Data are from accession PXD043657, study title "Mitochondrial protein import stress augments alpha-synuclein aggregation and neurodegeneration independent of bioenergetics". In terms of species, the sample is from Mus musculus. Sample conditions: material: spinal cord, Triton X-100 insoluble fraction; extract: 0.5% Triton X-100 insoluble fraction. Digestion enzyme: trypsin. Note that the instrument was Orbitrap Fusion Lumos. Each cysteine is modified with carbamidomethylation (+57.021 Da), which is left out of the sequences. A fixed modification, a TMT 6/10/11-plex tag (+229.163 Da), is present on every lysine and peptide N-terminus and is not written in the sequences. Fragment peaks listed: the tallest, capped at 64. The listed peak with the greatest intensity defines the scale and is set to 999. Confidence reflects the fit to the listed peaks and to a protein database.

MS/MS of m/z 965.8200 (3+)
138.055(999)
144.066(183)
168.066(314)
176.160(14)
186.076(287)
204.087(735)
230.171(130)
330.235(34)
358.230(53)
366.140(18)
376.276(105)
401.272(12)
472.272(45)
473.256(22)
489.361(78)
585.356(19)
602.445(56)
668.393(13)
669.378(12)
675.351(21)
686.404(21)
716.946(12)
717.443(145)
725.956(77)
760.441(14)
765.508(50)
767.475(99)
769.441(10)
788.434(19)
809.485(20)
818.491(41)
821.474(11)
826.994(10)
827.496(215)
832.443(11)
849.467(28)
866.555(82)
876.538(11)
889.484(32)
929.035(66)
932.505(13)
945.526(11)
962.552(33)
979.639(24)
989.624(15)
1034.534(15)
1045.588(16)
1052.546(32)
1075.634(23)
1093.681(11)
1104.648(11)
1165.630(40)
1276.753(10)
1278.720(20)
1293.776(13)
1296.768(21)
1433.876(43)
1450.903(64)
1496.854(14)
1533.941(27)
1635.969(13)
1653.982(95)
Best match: QNITYLLK carrying about 1445 Da of N-glycan of unsettled composition
Chance of being right: 0.90
Measured neutral mass: 2894.438 Da
Fragment annotation:
376.28 → y1
489.36 → y2
602.45 → y3
765.51 → y4
866.56 → y5
979.64 → y6
1093.68 → y7
358.23 → b1
472.27 → b2
585.36 → b3
686.40 → b4
849.47 → b5
962.55 → b6
1075.63 → b7
668.39 → b4-H2O
669.38 → b4-NH3
832.44 → b5-NH3
945.53 → b6-NH3
330.24 → a1
821.47 → a5
138.06 → oxonium HexNAc fragment
144.07 → oxonium HexNAc fragment
168.07 → oxonium HexNAc-2H2O
186.08 → oxonium HexNAc-H2O
204.09 → oxonium HexNAc
366.14 → oxonium HexHexNAc
725.96 → Y0^2
827.50 → Y1^2
929.04 → Y2^2
1450.90 → Y0
1653.98 → Y1
230.17 → cleaved tag